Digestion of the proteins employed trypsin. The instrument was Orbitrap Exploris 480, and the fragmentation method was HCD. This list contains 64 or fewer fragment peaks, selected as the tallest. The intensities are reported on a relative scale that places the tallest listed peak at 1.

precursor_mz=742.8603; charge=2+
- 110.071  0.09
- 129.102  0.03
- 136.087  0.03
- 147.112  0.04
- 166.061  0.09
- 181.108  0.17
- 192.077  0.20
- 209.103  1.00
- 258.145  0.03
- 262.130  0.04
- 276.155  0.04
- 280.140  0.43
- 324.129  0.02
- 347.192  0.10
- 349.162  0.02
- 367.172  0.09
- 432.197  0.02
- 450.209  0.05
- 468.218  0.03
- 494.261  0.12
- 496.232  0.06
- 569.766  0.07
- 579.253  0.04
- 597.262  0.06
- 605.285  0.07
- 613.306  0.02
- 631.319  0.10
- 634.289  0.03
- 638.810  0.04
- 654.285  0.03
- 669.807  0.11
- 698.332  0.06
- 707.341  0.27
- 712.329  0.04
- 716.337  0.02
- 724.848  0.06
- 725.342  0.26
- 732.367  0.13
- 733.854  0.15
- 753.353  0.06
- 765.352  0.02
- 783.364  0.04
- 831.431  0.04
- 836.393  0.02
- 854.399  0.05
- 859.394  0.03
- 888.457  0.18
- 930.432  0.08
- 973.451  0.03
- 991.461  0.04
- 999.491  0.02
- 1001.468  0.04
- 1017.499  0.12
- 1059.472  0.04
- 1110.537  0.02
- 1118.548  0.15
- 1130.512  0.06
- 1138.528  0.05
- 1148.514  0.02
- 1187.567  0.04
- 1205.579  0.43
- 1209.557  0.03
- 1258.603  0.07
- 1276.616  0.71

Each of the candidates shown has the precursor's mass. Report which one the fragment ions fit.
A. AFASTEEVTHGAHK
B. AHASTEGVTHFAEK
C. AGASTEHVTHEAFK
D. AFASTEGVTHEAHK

The answer is B. Matched b and y ion counts: 4 for A, 29 for B, 12 for C and 5 for D.

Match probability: 99%
Peak annotations: 209.103 (b2), 1276.616 (y12), 1205.579 (y11), 280.140 (b3), 707.341 (y13²⁺), 888.457 (y8), 181.108 (a2), 733.854 (parent-H2O²⁺), 1118.548 (y10), 732.367 (y6), 494.261 (y4), 1017.499 (y9), 669.807 (b13²⁺), 631.319 (y5), 347.192 (y3), 110.071 (immonium H), 367.172 (b4), 605.285 (b12²⁺), 1258.603 (y12-H2O), 569.766 (b11²⁺), 597.262 (b6), 753.353 (b8), 496.232 (b10²⁺), 698.332 (y13-H2O²⁺), 1138.528 (b11), 450.209 (b5-H2O), 854.399 (b9), 991.461 (b10), 276.155 (y2), 638.810 (y12²⁺), 1187.567 (y11-H2O), 579.253 (b6-H2O), 262.130 (b3-H2O), 147.112 (y1), 831.431 (y7), 654.285 (b7), 258.145 (y2-H2O), 1209.557 (b12), 129.102 (y1-H2O), 973.451 (b10-H2O), 468.218 (b5), 836.393 (b9-H2O), 349.162 (b4-H2O), 999.491 (y9-H2O), 613.306 (y5-H2O), 1110.537 (a11)